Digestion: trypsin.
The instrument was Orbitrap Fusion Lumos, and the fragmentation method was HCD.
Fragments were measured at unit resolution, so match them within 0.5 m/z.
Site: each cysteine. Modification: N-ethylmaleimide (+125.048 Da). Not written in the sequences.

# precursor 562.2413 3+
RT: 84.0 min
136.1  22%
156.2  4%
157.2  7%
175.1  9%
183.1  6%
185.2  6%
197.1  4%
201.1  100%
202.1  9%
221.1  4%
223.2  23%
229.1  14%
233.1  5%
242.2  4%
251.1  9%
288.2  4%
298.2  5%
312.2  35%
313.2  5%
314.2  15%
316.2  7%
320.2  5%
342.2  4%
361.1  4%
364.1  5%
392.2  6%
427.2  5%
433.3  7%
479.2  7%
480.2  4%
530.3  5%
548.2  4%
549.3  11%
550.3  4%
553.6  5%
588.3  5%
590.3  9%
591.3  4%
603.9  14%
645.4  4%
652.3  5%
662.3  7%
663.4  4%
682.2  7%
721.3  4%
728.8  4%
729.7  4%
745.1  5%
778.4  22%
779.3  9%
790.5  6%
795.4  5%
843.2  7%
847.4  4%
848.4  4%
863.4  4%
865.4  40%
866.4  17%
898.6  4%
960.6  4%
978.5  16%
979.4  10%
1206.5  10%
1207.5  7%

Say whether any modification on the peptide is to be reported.
No, none to report.

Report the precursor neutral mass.
1683.702 Da, calculated as (m/z − 1.00728) × 3.

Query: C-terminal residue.
The residue is arginine (R).

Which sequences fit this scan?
{"DLSYCLSGMYDHR": "99%"}

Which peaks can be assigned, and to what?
{"y1": 175.1, "y2": 312.2, "y3": 427.2, "y4": 590.3, "y5": 721.3, "y5^2": 361.1, "y6": 778.4, "y7": 865.4, "y7^2": 433.3, "y8": 978.5, "y9": 1206.5, "y9^2": 603.9, "y11^2": 728.8, "b2": 229.1, "b3": 316.2, "b4": 479.2, "b9^2": 548.2, "b3-H2O": 298.2, "a2": 201.1, "a3": 288.2, "Imm-Y": 136.1, "y4 M+1": 591.3, "y6 M+1": 779.3, "y7 M+1": 866.4, "y8 M+1": 979.4, "y9 M+1": 1207.5}

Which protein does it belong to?
Heterogeneous nuclear ribonucleoprotein F (HNRNPF, P52597, Homo sapiens), residues 263 to 275 (not unique: other genes encoding it, 1).

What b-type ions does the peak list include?
b2, b3, b4 and b9.